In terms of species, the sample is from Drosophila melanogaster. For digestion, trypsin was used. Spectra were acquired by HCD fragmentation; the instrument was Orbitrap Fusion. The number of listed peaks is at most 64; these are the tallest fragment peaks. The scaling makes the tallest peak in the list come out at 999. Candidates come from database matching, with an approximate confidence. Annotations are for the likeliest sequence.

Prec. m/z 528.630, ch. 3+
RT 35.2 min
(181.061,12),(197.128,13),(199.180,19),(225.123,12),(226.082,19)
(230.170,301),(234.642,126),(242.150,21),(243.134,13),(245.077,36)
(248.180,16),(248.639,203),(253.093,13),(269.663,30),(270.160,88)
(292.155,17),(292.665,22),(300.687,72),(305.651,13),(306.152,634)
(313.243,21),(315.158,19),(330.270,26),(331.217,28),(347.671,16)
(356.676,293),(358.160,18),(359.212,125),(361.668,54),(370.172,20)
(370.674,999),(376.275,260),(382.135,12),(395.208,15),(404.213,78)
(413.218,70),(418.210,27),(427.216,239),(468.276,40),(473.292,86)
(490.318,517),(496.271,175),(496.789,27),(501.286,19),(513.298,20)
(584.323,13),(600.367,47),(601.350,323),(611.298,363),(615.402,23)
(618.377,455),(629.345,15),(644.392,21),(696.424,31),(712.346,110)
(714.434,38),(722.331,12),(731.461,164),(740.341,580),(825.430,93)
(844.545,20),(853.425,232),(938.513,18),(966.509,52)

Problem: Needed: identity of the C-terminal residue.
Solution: Lysine (K).

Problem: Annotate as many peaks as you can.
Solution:
376.275	y1+ +K[TMT6plex]
490.318	y2+ +N
618.377	y3+ +Q
731.461	y4+ +L
844.545	y5+ +L
359.212	b1+ +[TMT6plex]-E
496.271	b2+ +H
248.639	b2++
611.298	b3+ +D
306.152	b3++
740.341	b4+ +E
370.674	b4++
853.425	b5+ +L
427.216	b5++
966.509	b6+ +L
473.292	y2-NH3+
600.367	y3-H2O+
601.350	y3-NH3+
714.434	y4-NH3+
722.331	b4-H2O+
361.668	b4-H2O++
418.210	b5-H2O++
331.217	a1+
468.276	a2+
712.346	a4+
825.430	a5+
938.513	a6+
225.123	int(EL-H2O)
242.150	int(LQ)
243.134	int(EL)
245.077	int(DE)
253.093	int(HD)
358.160	int(DEL)
382.135	int(HDE)
230.170	intact tag

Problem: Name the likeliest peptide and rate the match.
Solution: [TMT6plex]-EHDELLQNK[TMT6plex] [99%]

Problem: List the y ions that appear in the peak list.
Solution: y1, y2, y3, y4 and y5.